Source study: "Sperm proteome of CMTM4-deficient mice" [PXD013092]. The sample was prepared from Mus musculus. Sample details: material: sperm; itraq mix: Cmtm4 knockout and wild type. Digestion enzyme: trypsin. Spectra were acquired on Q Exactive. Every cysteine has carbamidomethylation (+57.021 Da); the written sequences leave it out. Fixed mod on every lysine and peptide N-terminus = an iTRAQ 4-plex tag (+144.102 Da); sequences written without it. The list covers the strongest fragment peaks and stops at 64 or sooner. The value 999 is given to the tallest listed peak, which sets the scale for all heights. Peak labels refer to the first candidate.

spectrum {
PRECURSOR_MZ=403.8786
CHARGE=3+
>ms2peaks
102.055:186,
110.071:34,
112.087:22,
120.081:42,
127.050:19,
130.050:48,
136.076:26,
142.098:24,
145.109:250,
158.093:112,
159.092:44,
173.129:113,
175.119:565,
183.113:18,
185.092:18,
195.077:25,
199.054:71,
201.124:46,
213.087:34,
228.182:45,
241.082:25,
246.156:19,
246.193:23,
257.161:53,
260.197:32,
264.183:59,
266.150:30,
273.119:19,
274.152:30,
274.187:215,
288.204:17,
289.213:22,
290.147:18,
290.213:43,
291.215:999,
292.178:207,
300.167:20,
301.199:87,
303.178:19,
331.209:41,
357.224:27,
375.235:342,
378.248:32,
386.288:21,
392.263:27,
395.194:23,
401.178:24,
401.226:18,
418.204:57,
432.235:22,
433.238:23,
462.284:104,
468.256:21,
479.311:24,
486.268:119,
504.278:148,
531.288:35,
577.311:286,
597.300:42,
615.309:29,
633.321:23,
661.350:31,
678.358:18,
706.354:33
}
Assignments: 175.119 = y_1; 274.187 = y_2; 375.235 = y_3; 504.278 = y_4; 633.321 = y_5; 292.178 = b_1; 462.284 = b_3; 577.311 = b_4; 706.354 = b_5; 158.093 = y_1-NH3; 257.161 = y_2-NH3; 357.224 = y_3-H2O; 486.268 = y_4-H2O; 615.309 = y_5-H2O; 264.183 = a_1; 678.358 = a_5; 173.129 = internal-TV-CO; 183.113 = internal-TV-H2O; 201.124 = internal-TV; 102.055 = imm E; 112.087 = imm R-NH3; 120.081 = imm F; 145.109 = whole tag
Suggested sequence: FLGDEETVR [0.99]
Modifications: only the fixed ones | Theoretical neutral mass: 1208.6159 Da | Mass error: -1.6 ppm | Backbone bonds with an ion: 7 of 8 | Residues the ladder does not order: L2-G3